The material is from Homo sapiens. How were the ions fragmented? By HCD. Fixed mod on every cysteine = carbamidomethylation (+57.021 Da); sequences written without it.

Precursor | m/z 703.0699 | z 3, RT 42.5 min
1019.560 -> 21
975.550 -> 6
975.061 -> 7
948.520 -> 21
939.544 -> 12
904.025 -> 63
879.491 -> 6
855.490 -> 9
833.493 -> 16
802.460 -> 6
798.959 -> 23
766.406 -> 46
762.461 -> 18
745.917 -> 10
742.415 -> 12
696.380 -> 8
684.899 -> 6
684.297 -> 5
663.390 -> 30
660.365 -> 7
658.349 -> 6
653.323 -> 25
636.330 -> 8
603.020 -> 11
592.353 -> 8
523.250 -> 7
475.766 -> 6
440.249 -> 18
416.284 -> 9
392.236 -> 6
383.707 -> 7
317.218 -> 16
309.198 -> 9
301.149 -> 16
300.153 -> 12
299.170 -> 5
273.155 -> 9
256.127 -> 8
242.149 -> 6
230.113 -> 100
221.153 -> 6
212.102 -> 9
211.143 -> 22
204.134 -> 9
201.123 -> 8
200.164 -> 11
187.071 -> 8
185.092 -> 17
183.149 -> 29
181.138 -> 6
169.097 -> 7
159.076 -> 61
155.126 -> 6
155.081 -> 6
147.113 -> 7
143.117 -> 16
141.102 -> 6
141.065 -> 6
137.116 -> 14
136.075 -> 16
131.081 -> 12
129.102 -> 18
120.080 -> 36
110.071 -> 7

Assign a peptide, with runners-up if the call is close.
TGAAPIIDVVRSGYYKVLGK
Confidence in the match: very high, 99%

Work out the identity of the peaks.
129.102 [y1-H2O] | 131.081 [a2] | 136.075 [Imm-Y] | 141.065 [b2-H2O] | 141.102 [internal AP-CO] | 147.113 [y1] | 159.076 [b2] | 169.097 [internal AP] | 183.149 [internal PI-CO] | 204.134 [y2] | 211.143 [internal PI] | 212.102 [b3-H2O] | 230.113 [b3] | 273.155 [a4] | 301.149 [b4] | 317.218 [y3] | 416.284 [y4] | 684.899 [y12++] | 742.415 [y13++] | 798.959 [y14++] | 855.490 [y15++] | 904.025 [y16++] | 939.544 [y17++] | 975.061 [y18++]

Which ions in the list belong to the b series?
b2, b3 and b4.